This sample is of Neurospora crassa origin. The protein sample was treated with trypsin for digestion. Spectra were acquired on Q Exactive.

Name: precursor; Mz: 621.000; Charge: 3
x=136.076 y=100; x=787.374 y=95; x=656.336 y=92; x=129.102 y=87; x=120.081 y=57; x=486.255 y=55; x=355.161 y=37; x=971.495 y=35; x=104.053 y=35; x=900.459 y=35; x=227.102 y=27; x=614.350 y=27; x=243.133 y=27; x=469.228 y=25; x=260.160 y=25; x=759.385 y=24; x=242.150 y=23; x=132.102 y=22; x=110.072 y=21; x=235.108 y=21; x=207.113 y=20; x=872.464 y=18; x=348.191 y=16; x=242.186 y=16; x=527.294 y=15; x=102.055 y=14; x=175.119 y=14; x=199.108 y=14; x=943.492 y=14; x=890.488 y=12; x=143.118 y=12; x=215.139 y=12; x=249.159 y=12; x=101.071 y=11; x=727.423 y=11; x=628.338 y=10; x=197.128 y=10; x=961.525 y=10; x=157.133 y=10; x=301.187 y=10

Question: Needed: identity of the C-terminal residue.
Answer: L/I (leucine or isoleucine).

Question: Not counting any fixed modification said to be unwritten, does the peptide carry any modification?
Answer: No reportable modification.

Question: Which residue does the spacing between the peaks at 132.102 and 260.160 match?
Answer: The gap amounts to 128.058; the matching residue is glutamine (Q) at residue mass 128.059.

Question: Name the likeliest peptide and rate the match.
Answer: QRIEEMLAYLKPEQL
Est. probability: 0.99

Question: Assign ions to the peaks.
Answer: 136.076: immonium Y | 787.374: b6+ | 656.336: b5+ | 486.255: y4+ | 355.161: int. PEQ | 971.495: b8+ | 104.053: immonium M | 900.459: b7+ | 227.102: int. PE | 614.350: y5+ | 243.133: y2-NH3+ | 469.228: y4-NH3+ | 260.160: y2+ | 759.385: a6+ | 242.150: y2-H2O+ | 132.102: y1+ | 235.108: int. AY | 207.113: int. AY-CO | 872.464: a7+ | 348.191: int. LAY | 242.186: int. LK | 527.294: b4+ | 102.055: immonium E | 199.108: int. PE-CO | 890.488: y7+ | 101.071: a1+ | 628.338: a5+ | 961.525: y8+

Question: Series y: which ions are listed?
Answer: y1, y2, y4, y5, y7 and y8.

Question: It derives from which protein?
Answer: 5-methyltetrahydropteroyltriglutamate--homocysteine S-methyltransferase (met-8, Q1K5P6), residues 717 to 731.

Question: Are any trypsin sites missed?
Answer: After R2; 1 in total.

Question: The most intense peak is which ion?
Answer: The peak at m/z 136.076 comes from immonium Y, that is, the immonium ion of tyrosine.